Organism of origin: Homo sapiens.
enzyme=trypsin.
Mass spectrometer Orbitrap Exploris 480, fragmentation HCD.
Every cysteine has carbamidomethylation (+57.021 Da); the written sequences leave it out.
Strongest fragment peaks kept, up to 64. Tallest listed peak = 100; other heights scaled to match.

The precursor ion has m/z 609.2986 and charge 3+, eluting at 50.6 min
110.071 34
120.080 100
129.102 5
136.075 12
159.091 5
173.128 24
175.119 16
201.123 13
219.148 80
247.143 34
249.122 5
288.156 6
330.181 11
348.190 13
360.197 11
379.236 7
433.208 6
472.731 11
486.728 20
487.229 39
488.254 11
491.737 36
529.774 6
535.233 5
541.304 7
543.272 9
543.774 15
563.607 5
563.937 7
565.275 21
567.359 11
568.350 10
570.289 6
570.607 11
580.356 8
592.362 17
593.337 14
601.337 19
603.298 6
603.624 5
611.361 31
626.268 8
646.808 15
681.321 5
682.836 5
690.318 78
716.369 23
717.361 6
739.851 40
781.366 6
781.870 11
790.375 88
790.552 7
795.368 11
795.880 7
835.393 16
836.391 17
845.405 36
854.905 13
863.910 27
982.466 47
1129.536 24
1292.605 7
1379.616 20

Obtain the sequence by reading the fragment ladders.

Taking the precursor at m/z 609.2986 with its charge of 3+, we get a neutral mass of 1824.874 Da.

y ions: C-terminus first, starting mass water plus a proton (19.018):
y1 175.119: +156.101 = R
y3 360.197: +185.078 = a mass that would fit A + N, or G + Q
y4 488.254: +128.057 = Q
y5 601.337: +113.083 = L/I
y6 716.369: +115.032 = D
y7 845.405: +129.036 = E
y8 982.466: +137.061 = H
y9 1129.536: +147.070 = F
y10 1292.605: +163.069 = Y
Going from the last y ion to the whole peptide (MH+): 533.28 = a stretch that the mass alone does not identify

Starting from a proton (1.007), the b series reads from the N-terminus:
b2 247.143: +246.136 = a mass that would fit F + V
b3 348.190: +101.047 = T

b 348.190 plus y 1292.605 differs from the neutral mass plus two protons by 186.09 = a mass that would fit W, or S + V

Putting the steps together: [246.136 Da]T[186.09 Da]YFHEDLQ[185.078 Da]R. This is not a full sequence. Leu and Ile weigh the same, so both are written L.

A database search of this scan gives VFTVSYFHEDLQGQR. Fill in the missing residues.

VF accounts for the 246.136 gap (calc. 246.137).
VS accounts for the 186.09 gap (calc. 186.100).
GQ accounts for the 185.078 gap (calc. 185.080).
Peptide mass: 1824.879 Da (calculated).

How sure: 0.99
Peak annotations:
  110.071 immonium H
  120.080 immonium F
  136.075 immonium Y
  173.128 internal TV-28
  175.119 y1
  201.123 internal TV
  219.148 a2
  247.143 b2
  249.122 internal FT
  288.156 internal TVS
  330.181 b3-18
  348.190 b3
  360.197 y3
  488.254 y4
  491.737 y8^2+
  565.275 y9^2+
  601.337 y5
  603.298 prec-18^3+
  603.624 prec-17^3+
  646.808 y10^2+
  690.318 y11^2+
  716.369 y6
  739.851 y12^2+
  781.366 y13-18^2+
  781.870 y13-17^2+
  790.375 y13^2+
  845.405 y7
  854.905 y14-18^2+
  863.910 y14^2+
  982.466 y8
  1129.536 y9
  1292.605 y10
  1379.616 y11